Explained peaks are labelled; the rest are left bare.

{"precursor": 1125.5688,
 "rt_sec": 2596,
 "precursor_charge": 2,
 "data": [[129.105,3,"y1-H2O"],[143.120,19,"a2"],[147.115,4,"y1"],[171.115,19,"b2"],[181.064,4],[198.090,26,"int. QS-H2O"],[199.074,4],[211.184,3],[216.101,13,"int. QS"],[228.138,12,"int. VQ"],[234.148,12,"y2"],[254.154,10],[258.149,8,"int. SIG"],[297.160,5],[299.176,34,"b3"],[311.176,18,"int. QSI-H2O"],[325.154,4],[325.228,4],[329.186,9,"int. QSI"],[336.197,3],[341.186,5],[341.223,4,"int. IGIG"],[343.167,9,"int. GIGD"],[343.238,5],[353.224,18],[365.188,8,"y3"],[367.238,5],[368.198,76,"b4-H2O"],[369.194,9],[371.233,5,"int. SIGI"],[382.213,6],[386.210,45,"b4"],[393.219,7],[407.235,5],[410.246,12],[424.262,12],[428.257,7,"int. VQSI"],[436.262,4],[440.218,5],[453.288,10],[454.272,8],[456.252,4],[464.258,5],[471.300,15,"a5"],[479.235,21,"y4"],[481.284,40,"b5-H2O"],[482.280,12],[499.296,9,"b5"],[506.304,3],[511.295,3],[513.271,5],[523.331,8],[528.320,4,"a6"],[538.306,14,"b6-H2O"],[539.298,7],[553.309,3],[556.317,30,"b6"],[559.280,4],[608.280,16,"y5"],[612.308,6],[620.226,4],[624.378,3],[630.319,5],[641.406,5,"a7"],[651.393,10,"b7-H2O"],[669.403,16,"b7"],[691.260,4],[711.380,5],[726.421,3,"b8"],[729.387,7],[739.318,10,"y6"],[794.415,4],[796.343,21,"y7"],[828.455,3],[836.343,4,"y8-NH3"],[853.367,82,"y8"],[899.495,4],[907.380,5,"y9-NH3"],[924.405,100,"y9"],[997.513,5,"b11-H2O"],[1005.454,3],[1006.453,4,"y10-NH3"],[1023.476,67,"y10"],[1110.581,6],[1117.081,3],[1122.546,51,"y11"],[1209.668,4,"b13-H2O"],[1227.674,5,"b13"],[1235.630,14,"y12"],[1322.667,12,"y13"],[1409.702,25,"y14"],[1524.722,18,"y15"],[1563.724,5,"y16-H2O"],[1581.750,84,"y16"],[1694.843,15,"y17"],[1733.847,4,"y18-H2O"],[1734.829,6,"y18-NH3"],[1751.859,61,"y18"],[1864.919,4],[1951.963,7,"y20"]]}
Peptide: AVQSIGIGDSSIVVAGGMENMSK
Confidence: near certain, 99%
Calculated mass: 2249.1032 Da
Mass error: +8.8 ppm
Intensity explained: 81%
Backbone bonds with an ion: 21 of 22
Source protein: Acetyl-CoA acetyltransferase, cytosolic (ACAT2, Q9BWD1)
Position in protein: 102-124
Species: Homo sapiens
Observed mass: 2249.123 Da
Order not shown by the fragments: A1-V2

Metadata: The origin of the sample is Homo sapiens. The fragmentation method was HCD.